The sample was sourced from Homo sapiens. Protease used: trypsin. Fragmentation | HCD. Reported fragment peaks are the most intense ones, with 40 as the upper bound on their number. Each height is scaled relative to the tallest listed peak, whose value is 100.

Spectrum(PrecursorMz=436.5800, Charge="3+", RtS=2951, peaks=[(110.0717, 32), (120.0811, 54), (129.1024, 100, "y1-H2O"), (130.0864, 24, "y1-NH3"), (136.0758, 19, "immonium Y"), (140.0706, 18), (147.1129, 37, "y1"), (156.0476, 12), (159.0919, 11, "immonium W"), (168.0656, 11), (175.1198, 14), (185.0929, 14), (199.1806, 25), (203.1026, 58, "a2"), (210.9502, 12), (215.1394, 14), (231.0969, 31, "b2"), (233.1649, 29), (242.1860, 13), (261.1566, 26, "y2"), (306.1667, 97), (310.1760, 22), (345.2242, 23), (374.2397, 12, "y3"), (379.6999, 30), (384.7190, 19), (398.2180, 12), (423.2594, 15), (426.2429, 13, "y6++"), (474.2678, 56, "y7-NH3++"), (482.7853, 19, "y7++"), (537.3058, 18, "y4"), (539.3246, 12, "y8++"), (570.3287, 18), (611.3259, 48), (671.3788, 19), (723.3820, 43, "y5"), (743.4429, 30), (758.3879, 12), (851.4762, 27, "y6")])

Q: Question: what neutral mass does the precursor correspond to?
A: Neutral mass: 1306.718 Da; formula: (m/z − 1.00728) × 3.

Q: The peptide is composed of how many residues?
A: Its length is 10 residues.

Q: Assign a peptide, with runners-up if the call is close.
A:
1. TEILKWYLNK | 90%

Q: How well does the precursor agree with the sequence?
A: The calculated m/z comes out at 436.5835, for an error of -7.9 ppm.

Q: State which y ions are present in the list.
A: y1, y2, y3, y4, y5, y6, y7 and y8.

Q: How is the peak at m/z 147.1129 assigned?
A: mz=147.1129; ion=y1; description=the last residue (K), charge 1+

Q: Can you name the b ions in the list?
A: b2.